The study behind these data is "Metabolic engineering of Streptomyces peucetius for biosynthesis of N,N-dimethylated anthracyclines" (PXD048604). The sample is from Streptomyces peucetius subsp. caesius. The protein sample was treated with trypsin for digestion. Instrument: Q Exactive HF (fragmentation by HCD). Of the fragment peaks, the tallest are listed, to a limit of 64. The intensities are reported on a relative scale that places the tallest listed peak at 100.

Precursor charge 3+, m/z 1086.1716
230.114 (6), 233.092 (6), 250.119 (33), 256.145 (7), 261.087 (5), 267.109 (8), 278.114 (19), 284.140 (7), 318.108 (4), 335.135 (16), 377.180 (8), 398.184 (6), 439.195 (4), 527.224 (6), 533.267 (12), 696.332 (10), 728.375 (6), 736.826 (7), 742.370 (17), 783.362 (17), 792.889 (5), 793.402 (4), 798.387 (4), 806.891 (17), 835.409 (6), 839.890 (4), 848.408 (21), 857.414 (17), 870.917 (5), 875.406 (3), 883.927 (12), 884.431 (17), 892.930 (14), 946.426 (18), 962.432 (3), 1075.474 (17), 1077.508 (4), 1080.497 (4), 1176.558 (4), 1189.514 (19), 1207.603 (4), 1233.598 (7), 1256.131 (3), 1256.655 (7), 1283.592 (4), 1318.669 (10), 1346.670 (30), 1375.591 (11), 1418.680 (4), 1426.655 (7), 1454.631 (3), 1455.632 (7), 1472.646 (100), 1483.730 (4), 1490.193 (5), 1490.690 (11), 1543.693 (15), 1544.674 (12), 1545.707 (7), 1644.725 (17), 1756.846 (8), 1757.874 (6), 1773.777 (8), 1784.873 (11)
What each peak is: y4-NH3^2 (230.114), a2 (250.119), internal PW-CO (256.145), b2-NH3 (261.087), internal HE (267.109), b2 (278.114), internal PW (284.140), b3-NH3 (318.108), b3 (335.135), y3 (377.180), internal PWN (398.184), internal HETA (439.195), internal PWNE (527.224), y5 (533.267), y6 (696.332), y12^2 (736.826), b14^2 (742.370), y7 (783.362), b15-NH3^2 (798.387), b15^2 (806.891), b16-H2O^2 (848.408), b16^2 (857.414), b17-H2O^2 (883.927), b17-NH3^2 (884.431), b17^2 (892.930), y8 (946.426), b9 (962.432), y9 (1075.474), precursor-NH3^3 (1080.497), b11 (1176.558), y10 (1189.514), b12 (1233.598), y22^2 (1283.592), a13 (1318.669), b13 (1346.670), y11 (1375.591), y12-H2O (1454.631), y12-NH3 (1455.632), y12 (1472.646), b14 (1483.730), y27^2 (1490.193), y27^2 iso1 (1490.690), y13 (1543.693), y14 (1644.725), y15 (1773.777), b17 (1784.873)
Top candidate: NYGAGIDDRLTGLHETAPWNEYSYGVSDR
Assignment confidence: confident, 99%
Not ruled out: none found
PTMs: none
Calculated mass: 3255.4857 Da
Error: +2.2 ppm
Backbone bonds with an ion: 19 of 28
Taxon: Streptomyces peucetius
Precursor neutral mass: 3255.493 Da
Order not fixed by the main ion series: N1-Y2, A4-D7, D8-R9, L10-T11, G25-V26, S27-R29